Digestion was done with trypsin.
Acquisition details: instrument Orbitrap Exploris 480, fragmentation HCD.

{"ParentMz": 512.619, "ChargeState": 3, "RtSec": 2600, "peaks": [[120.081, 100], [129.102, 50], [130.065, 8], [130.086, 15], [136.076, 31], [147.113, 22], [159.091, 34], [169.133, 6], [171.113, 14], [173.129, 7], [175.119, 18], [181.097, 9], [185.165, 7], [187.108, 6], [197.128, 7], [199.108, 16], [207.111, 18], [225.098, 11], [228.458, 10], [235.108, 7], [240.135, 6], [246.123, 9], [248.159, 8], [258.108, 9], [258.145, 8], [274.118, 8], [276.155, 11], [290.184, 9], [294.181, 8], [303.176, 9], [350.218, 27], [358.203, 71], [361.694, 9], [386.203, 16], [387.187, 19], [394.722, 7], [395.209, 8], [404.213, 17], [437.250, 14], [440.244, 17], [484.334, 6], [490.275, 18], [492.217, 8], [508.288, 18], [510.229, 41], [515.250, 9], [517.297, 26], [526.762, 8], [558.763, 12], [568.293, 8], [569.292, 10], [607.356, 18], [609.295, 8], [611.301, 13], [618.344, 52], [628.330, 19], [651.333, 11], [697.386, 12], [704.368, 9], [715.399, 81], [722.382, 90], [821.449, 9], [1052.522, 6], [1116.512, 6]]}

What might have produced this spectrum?
LVHSAVDVPTIQEK
Estimated probability: 99%

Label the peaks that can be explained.
129.10 y1-H2O, 130.09 y1-NH3, 147.11 y1, 169.13 int VP-CO, 171.11 int AV, 181.10 int PT-H2O, 185.17 a2, 197.13 int VP, 199.11 int PT, 225.10 int HS, 258.11 int QE, 258.15 y2-H2O, 276.16 y2, 350.22 b3, 358.20 y6 2+, 361.69 b7 2+, 386.20 y3-H2O, 387.19 y3-NH3, 404.21 y3, 437.25 b4, 490.28 b5-H2O, 508.29 b5, 517.30 y4, 569.29 int PTIQE, 607.36 b6, 618.34 y5, 697.39 y6-H2O, 704.37 b7-H2O, 715.40 y6, 722.38 b7, 821.45 b8

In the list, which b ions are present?
b3, b4, b5, b6, b7 and b8.

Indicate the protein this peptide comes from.
Zinc finger MYND domain-containing protein 11 (ZMYND11, Q15326), residues 191 to 204.

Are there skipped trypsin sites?
No, none.

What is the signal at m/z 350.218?
m/z 350.218, ion b3, the first 3 residues (LVH), charge 1+.